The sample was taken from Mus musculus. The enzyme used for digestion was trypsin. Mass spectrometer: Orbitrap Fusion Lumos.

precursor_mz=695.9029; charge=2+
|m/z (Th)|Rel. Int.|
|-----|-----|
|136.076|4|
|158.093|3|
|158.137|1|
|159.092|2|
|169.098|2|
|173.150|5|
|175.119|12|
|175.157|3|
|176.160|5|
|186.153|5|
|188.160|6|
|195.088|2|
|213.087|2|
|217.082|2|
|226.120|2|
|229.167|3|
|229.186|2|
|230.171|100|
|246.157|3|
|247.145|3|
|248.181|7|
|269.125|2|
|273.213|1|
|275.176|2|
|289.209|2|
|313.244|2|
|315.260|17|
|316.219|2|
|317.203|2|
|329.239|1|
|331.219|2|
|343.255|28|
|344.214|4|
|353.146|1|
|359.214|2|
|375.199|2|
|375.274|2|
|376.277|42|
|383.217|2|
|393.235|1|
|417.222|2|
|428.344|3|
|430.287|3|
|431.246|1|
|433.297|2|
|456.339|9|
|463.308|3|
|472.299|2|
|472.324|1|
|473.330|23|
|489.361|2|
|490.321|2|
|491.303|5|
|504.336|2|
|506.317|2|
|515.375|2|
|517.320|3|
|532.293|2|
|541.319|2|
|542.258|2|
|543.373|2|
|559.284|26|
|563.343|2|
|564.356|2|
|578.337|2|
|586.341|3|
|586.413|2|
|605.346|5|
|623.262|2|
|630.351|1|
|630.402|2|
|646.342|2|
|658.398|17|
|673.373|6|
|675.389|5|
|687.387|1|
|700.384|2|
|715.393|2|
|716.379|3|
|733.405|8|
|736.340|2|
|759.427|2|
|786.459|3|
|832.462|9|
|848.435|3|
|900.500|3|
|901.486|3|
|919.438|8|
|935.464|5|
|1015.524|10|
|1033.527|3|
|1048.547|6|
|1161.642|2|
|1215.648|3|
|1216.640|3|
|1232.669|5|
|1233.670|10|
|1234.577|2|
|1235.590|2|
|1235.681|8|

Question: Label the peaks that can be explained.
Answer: 376.28 is y1; 491.30 is y2; 605.35 is y3; 733.41 is y4; 848.44 is y5; 935.46 is y6; 1048.55 is y7; 343.26 is b1; 456.34 is b2; 543.37 is b3; 658.40 is b4; 786.46 is b5; 900.50 is b6; 1015.52 is b7; 715.39 is y4-H2O; 716.38 is y4-NH3; 315.26 is a1; 428.34 is a2; 515.38 is a3; 687.39 is parent-NH3++; 230.17 is whole tag

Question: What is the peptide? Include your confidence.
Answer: (tmt)-LLSDQNDK(tmt) (99%)
Probably mixed in: (tmt)-LSSLSDPASER/2 at m/z 695.88, with 175.12 is y1; 430.29 is b2; 517.32 is b3; 559.28 is y5; 630.40 is b4; 832.46 is b6